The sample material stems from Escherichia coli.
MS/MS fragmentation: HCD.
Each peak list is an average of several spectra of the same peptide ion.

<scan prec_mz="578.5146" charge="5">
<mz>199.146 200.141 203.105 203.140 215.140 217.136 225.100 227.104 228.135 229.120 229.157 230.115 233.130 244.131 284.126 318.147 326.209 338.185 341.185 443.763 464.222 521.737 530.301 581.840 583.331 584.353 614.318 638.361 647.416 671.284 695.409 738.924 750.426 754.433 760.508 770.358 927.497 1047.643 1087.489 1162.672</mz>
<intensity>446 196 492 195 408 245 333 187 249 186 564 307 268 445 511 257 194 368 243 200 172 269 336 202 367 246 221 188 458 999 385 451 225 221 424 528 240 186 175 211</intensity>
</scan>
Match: SHLMSDVPYGVLLSGGLDSSIISAITKK
Confidence in the match: very likely, 90%
Modified residues: none | Calculated monoisotopic mass: 2887.5365 Da | Explained intensity: 43% | From protein: Asparagine synthetase B [glutamine-hydrolyzing] (asnB, P22106) | Position in protein: 222-249
Ion assignments: 647.416: y6, 760.508: y7, 1047.643: y10, 1162.672: y11, 581.840: y11^2+, 695.409: y14^2+, 738.924: y15^2+, 225.100: b2, 338.185: b3, 671.284: b6, 770.358: b7, 1087.489: b10, 228.135: internal GGL, 318.147: internal PYG, 530.301: internal PYGVL